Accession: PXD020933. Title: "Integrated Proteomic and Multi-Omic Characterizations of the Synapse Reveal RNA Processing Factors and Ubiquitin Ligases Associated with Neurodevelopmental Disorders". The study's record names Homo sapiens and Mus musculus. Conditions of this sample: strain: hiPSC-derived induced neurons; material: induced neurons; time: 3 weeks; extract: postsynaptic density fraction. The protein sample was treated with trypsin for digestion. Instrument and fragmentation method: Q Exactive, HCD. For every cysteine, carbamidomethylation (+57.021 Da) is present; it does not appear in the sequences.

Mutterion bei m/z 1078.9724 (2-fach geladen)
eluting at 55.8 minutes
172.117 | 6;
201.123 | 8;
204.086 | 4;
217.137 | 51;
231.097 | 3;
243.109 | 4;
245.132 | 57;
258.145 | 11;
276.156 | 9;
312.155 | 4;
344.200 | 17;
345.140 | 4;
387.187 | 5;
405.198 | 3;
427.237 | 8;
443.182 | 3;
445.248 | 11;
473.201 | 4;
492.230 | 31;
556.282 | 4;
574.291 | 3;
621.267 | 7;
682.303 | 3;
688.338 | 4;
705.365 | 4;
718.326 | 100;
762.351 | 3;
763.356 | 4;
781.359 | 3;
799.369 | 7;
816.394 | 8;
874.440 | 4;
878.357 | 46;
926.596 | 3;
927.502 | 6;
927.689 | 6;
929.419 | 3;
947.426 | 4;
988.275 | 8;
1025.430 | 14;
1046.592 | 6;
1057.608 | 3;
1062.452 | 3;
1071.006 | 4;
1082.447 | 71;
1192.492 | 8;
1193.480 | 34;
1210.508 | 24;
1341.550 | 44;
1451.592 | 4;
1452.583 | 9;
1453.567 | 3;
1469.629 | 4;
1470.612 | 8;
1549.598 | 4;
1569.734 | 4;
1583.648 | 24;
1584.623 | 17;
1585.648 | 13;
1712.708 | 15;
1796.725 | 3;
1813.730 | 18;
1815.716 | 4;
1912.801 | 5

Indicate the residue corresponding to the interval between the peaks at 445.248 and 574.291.
gap=129.043; residue=glutamate (E); residue mass=129.043

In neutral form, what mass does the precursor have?
2155.930 Da; that is (m/z − 1.00728) times 2.

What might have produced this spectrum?
#1 MIVTENQMQGFCPESEEK - near certain, 99%

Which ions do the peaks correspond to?
  276.16 y2 +EK
  405.20 y3 +E
  492.23 y4 +S
  621.27 y5 +E
  718.33 y6 +P
  878.36 y7 +C
  1025.43 y8 +F
  1082.45 y9 +G
  1210.51 y10 +Q
  1341.55 y11 +M
  1583.65 y13 +NQ
  1712.71 y14 +E
  1813.73 y15 +T
  1912.80 y16 +V
  245.13 b2 +MI
  344.20 b3 +V
  445.25 b4 +T
  574.29 b5 +E
  688.34 b6 +N
  816.39 b7 +Q
  947.43 b8 +M
  258.15 y2-H2O
  387.19 y3-H2O
  1192.49 y10-H2O
  1193.48 y10-NH3
  1451.59 y12-H2O
  1452.58 y12-NH3
  1796.73 y15-NH3
  427.24 b4-H2O
  556.28 b5-H2O
  799.37 b7-NH3
  929.42 b8-H2O
  217.14 a2
  201.12 internal VT
  231.10 internal TE
  243.11 internal NQ
  345.14 internal TEN
  473.20 internal TENQ